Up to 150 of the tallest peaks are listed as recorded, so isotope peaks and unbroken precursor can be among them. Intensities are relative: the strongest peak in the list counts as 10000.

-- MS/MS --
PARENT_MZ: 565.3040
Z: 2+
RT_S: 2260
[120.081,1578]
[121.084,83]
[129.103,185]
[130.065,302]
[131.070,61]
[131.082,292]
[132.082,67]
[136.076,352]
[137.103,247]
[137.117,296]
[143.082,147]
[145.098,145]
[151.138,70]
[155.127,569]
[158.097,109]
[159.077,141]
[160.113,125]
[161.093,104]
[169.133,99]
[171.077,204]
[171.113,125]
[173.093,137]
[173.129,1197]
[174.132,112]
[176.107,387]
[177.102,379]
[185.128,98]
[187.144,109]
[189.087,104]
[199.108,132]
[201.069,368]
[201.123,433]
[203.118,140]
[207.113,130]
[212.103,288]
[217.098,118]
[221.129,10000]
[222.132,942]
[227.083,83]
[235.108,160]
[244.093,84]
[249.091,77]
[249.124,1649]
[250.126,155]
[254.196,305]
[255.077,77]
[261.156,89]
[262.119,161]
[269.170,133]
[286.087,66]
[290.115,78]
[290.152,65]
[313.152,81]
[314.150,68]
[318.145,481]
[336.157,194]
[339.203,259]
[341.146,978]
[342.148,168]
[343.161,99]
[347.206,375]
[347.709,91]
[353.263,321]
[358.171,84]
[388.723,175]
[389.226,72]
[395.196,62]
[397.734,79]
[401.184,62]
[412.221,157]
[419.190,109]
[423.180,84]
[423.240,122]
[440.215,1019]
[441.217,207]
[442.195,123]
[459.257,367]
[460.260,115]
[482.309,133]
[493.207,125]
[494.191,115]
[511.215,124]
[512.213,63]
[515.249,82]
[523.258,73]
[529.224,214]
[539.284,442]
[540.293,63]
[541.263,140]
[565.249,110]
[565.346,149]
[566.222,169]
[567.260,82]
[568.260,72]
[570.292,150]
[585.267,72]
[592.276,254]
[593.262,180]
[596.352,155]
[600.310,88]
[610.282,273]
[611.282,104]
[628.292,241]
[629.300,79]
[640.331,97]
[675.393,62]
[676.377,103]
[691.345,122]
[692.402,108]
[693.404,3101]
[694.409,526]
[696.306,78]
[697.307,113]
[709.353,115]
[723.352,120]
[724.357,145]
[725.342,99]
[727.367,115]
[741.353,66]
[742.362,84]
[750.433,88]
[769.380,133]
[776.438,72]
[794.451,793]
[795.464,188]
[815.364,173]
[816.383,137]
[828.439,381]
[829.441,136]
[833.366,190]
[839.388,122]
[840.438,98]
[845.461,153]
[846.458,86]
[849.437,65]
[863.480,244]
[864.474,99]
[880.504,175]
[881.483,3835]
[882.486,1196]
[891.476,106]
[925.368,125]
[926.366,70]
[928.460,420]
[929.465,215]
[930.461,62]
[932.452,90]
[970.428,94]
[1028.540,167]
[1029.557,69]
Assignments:
155.13 → y_1 +K[+8.0142]
254.20 → y_2 +V
353.26 → y_3 +V
482.31 → y_4 +E
596.35 → y_5 +N
693.40 → y_6 +P
347.21 → y_6++
794.45 → y_7 +T
397.73 → y_7++
881.48 → y_8 +S
249.12 → b_2 +TF
336.16 → b_3 +S
137.12 → y_1-H2O
675.39 → y_6-H2O
676.38 → y_6-NH3
776.44 → y_7-H2O
388.72 → y_7-H2O++
863.48 → y_8-H2O
318.15 → b_3-H2O
419.19 → b_4-H2O
221.13 → a_2
161.09 → internal ST-CO
171.08 → internal ST-H2O
171.11 → internal TP-CO
189.09 → internal ST
199.11 → internal TP
207.11 → internal FS-CO
212.10 → internal PN
217.10 → internal FS-H2O
235.11 → internal FS
244.09 → internal NE
313.15 → internal TPN
341.15 → internal PNE
343.16 → internal NEV
440.22 → internal PNEV
442.20 → internal TPNE
539.28 → internal PNEVV
120.08 → imm(F)
121.08 → imm(F) isotope
222.13 → a_2 isotope
250.13 → b_2 isotope
342.15 → internal PNE isotope
347.71 → y_6++ isotope
389.23 → y_7-H2O++ isotope
441.22 → internal PNEV isotope
540.29 → internal PNEVV isotope
694.41 → y_6 isotope
882.49 → y_8 isotope
Peptide call: TFSTPNEVVK[+8.0142]
Estimated confidence: 99%
Modifications: a heavy SILAC label on K10
Chemical formula: C44[13C]6H80N10[15N]2O17
Precursor error: +2.5 ppm
Intensity explained: 67%
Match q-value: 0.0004
Protein match: Zinc finger and BTB domain-containing protein 2 (ZBTB2, Q8N680)
Neutral mass: 1128.593 Da
Order taken from the database: T1-F2

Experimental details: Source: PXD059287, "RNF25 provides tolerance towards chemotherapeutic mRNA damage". The origin of the sample is Homo sapiens. The sample: strain: HAP1; material: cells; dose: 5 µM; time: 4 hours; extract: diGly (ubiquitin remnant) peptide enrichment. Proteolytic enzyme: trypsin. Fragmentation by HCD; spectra measured on Q Exactive Plus.